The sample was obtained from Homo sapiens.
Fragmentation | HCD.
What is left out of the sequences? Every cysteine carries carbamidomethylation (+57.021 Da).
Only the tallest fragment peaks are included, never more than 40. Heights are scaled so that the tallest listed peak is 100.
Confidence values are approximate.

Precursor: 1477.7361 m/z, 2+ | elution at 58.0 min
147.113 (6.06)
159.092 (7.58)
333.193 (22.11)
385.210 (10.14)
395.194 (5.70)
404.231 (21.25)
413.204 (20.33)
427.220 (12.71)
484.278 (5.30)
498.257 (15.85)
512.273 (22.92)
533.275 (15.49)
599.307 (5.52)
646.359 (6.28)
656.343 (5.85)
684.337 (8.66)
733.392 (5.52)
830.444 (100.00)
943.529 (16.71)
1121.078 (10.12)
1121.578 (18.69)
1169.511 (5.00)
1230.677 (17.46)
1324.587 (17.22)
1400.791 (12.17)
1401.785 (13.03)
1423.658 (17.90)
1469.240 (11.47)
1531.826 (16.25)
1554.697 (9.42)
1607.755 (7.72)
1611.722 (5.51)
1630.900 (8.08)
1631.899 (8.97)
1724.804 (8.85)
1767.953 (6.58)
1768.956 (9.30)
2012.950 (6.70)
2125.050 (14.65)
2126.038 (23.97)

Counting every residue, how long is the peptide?
The peptide has 27 residues.

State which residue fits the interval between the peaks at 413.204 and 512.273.
Subtraction gives 99.069, which matches the residue mass of valine (V) (99.068).

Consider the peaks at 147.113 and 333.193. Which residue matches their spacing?
Gap of 186.080 observed, consistent with residue mass 186.079 for tryptophan (W).

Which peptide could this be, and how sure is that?
(pyro)-QTSLVSDGETWHVMGISSLLPSLEAWK
Reliability: 99%
Alternative assignments: nothing close

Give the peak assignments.
830.44 y7, 2126.04 b20 isotope, 512.27 b5, 333.19 y2, 404.23 y3, 413.20 b4, 1121.58 y20 2+ isotope, 1423.66 b13, 1230.68 y11, 1324.59 b12, 943.53 y8, 1531.83 y14, 498.26 internal PSLEA, 533.28 y4, 2125.05 b20, 1401.79 y13 isotope, 427.22 internal PSLE, 1400.79 y13, 1469.24 parent-NH3 2+, 385.21 a4, 1121.08 y20 2+, 1554.70 b14, 1768.96 y16 isotope, 1631.90 y15 isotope, 1724.80 b16, 684.34 internal PSLEAW, 1630.90 y15, 159.09 immonium W, 1767.95 y16, 646.36 y5, 147.11 y1, 395.19 b4-H2O, 733.39 y6, 599.31 b6, 1611.72 b15, 484.28 a5, 1169.51 b11-H2O